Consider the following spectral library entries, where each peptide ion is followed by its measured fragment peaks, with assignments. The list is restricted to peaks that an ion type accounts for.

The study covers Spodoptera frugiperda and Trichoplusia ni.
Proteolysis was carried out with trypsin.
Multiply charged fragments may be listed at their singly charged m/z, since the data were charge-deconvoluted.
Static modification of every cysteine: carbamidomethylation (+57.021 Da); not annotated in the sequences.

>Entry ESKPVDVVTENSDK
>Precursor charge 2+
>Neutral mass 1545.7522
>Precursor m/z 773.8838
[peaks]
129.102 100 y1-H2O / 130.086 3 y1-NH3 / 147.113 5 y1 / 169.134 8 internal PV-CO / 189.087 2 a2 / 197.129 4 internal PV / 198.123 4 internal SK-H2O / 199.071 2 b2-H2O / 216.134 12 internal SK / 231.098 1 internal TE /
262.140 4 y2 / 312.157 12 internal PVD / 325.223 1 internal KPV / 327.167 4 b3-H2O / 345.178 1 b3 / 349.171 4 y3 / 411.224 10 internal PVDV / 424.222 1 b4-H2O / 446.191 2 y4-NH3 / 463.215 7 y4 /
510.292 5 internal PVDVV / 523.290 2 b5-H2O / 574.246 1 y5-H2O / 592.255 3 y5 / 611.341 1 internal PVDVVT / 676.280 2 y6-NH3 / 693.304 14 y6 / 737.381 2 b7-H2O / 792.373 11 y7 / 891.442 7 y8 /
989.446 1 y9-NH3 / 1006.469 13 y9 / 1105.538 6 y10 / 1184.581 2 y11-H2O / 1185.570 4 y11-NH3 / 1202.590 39 y11 / 1312.670 2 y12-H2O / 1330.685 5 y12
Assignment confidence: firm, 99%

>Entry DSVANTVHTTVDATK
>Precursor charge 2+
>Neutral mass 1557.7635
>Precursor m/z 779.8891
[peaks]
110.072 25 imm H / 129.102 42 y1-H2O / 130.086 33 y1-NH3 / 147.113 54 y1 / 175.071 15 a2 / 187.108 18 internal SV / 203.066 42 b2 / 216.098 13 internal NT / 230.150 11 y2-H2O / 239.114 10 internal HT /
248.160 39 y2 / 269.125 11 internal ANT-H2O / 274.140 8 a3 / 284.124 100 b3-H2O / 287.135 13 internal ANT / 302.135 49 b3 / 319.198 41 y3 / 373.171 22 b4 / 434.224 24 y4 / 436.727 11 y8++ /
533.294 11 y5 / 570.250 13 b6-H2O / 571.238 7 b6-NH3 / 588.262 11 b6 / 634.341 25 y6 / 647.311 10 b13-H2O++ / 669.316 9 b7-H2O / 717.373 8 y7-H2O / 735.387 53 y7 / 824.396 17 b8 /
854.436 20 y8-H2O / 872.446 86 y8 / 925.436 8 b9 / 953.497 9 y9-H2O / 971.517 30 y9 / 1054.550 8 y10-H2O / 1072.565 23 y10 / 1168.589 9 y11-H2O / 1169.588 10 y11-NH3 / 1186.605 27 y11 /
1222.578 8 b12-H2O / 1257.642 52 y12
Assignment confidence: firm, 99%

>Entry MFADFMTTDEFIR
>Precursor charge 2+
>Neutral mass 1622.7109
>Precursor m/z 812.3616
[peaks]
120.081 50 imm F / 158.093 3 y1-NH3 / 175.119 26 y1 / 187.072 3 internal AD / 191.118 4 internal FA-CO / 219.113 6 internal FA / 235.107 4 internal DF-CO / 251.122 100 a2 / 263.103 4 internal DF / 271.177 3 y2-NH3 /
279.116 40 b2 / 288.203 4 y2 / 334.140 28 internal FAD / 350.154 12 b3 / 394.144 3 internal DFM / 435.272 10 y3 / 437.187 4 a4 / 465.181 9 b4 / 546.303 3 y4-H2O / 564.315 30 y4 /
679.343 7 y5 / 780.389 14 y6 / 863.428 2 y7-H2O / 881.436 40 y7 / 994.471 3 y8-H2O / 1012.476 38 y8 / 1159.545 31 y9 / 1274.573 22 y10 / 1345.610 30 y11
Assignment confidence: firm, 99%

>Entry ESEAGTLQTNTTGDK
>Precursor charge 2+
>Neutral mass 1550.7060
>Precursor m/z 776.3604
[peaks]
129.102 32 y1-H2O / 130.086 12 y1-NH3 / 147.113 26 y1 / 159.077 13 internal GT / 183.076 10 internal EA-H2O / 189.087 26 a2 / 199.071 81 b2-H2O / 201.087 42 internal EA / 212.103 18 internal QT-H2O / 216.098 8 internal TN /
217.082 42 b2 / 230.113 17 internal QT / 242.150 10 internal LQ / 262.140 13 y2 / 270.108 9 internal SEA-H2O / 288.119 13 internal SEA / 319.161 49 y3 / 328.114 97 b3-H2O / 346.124 29 b3 / 399.151 24 b4-H2O /
420.209 46 y4 / 456.171 12 b5-H2O / 521.257 38 y5 / 557.218 20 b6-H2O / 618.274 9 y6-NH3 / 635.300 43 y6 / 736.347 100 y7 / 846.395 14 y8-H2O / 847.381 62 y8-NH3 / 864.405 65 y8 /
977.490 64 y9 / 1078.538 30 y10 / 1117.544 29 y11-H2O / 1135.559 75 y11 / 1188.585 15 y12-H2O / 1206.596 31 y12
Assignment confidence: firm, 99%

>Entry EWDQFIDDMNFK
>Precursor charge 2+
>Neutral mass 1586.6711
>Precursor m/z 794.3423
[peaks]
120.081 83 imm F / 129.102 50 y1-H2O / 130.086 33 y1-NH3 / 147.113 50 y1 / 159.092 24 imm W / 201.124 20 internal ID-CO / 229.119 10 internal ID / 244.093 91 internal DQ / 246.090 13 internal MN / 288.134 64 a2 /
294.181 56 y2 / 298.119 100 b2-H2O / 344.144 16 internal IDD / 361.116 12 internal DMN / 362.102 10 internal DDM / 391.159 12 internal DQF / 391.201 21 y3-NH3 / 408.225 57 y3 / 413.146 64 b3-H2O / 430.172 32 internal WDQ /
476.144 11 internal DDMN / 539.263 50 y4 / 541.200 17 b4-H2O / 654.291 36 y5 / 688.274 12 b5-H2O / 769.316 71 y6 / 882.401 58 y7 / 1029.469 43 y8 / 1140.503 15 y9-NH3 / 1272.554 15 y10
Assignment confidence: firm, 99%